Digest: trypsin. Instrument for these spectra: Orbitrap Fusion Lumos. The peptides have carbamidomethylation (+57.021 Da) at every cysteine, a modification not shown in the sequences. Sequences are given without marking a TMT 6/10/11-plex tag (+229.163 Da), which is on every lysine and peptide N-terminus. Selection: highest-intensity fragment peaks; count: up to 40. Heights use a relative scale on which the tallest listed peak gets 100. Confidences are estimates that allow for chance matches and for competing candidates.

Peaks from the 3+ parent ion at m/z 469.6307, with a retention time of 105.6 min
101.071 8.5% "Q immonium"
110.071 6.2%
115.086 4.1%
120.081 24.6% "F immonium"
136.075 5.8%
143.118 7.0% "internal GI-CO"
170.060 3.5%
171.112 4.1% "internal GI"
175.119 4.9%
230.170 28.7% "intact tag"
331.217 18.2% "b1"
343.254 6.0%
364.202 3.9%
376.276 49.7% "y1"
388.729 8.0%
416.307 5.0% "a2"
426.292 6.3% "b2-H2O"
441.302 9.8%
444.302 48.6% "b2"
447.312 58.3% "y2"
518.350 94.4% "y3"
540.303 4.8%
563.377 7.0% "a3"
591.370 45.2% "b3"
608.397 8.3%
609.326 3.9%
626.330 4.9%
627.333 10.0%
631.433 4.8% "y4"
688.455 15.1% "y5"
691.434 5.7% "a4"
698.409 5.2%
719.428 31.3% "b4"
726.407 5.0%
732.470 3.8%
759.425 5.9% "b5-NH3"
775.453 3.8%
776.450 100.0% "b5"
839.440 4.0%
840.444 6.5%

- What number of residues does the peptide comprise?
  Residues: 9.

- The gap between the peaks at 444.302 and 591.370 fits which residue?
  Peak-to-peak difference 147.068; matches phenylalanine (F), residue mass 147.068.

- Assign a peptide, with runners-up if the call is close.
  TIFQGIAAK
P(correct): 99%

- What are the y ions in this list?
  y1, y2, y3, y4 and y5.

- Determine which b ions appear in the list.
  b1, b2, b3, b4 and b5.

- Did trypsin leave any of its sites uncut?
  It has none.

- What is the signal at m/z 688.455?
  The signal at m/z 688.455 corresponds to y5, namely the last 5 residues (GIAAK), charge 1+.